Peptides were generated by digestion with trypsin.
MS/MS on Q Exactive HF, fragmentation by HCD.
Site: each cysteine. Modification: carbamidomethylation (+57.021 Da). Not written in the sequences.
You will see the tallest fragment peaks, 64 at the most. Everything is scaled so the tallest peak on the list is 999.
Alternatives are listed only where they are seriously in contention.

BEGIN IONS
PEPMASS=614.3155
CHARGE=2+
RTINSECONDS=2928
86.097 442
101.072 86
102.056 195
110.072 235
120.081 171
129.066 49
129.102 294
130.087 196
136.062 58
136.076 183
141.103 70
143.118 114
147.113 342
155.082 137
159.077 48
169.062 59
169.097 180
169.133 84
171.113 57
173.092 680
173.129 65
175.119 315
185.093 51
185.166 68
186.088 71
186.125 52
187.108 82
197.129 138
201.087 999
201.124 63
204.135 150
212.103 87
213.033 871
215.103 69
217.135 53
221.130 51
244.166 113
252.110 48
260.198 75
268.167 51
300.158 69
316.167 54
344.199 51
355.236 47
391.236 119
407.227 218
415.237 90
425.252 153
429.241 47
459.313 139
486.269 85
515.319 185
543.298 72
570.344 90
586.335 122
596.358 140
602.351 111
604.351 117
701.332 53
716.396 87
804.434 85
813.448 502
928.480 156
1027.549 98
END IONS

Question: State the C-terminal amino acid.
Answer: Residue: lysine (K).

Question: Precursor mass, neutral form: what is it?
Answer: The m/z less the proton mass (1.00728), all multiplied by 2, is 1226.616 Da.

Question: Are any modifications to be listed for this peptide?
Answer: No, nothing to report.

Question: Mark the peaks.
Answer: 147.113 [y1], 260.198 [y2], 515.319 [y5], 602.351 [y6], 716.396 [y7], 813.448 [y8], 407.227 [y8²⁺], 928.480 [y9], 1027.549 [y10], 201.087 [b2], 300.158 [b3], 129.102 [y1-H2O], 130.087 [y1-NH3], 173.092 [a2], 143.118 [internal GL-CO], 159.077 [internal TG], 171.113 [internal GL], 185.093 [internal SP], 187.108 [internal VD-CO], 212.103 [internal PN], 215.103 [internal VD], 86.097 [immonium L/I], 102.056 [immonium E]

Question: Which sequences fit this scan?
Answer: {"AEVDPNSPTGLK": "99%"}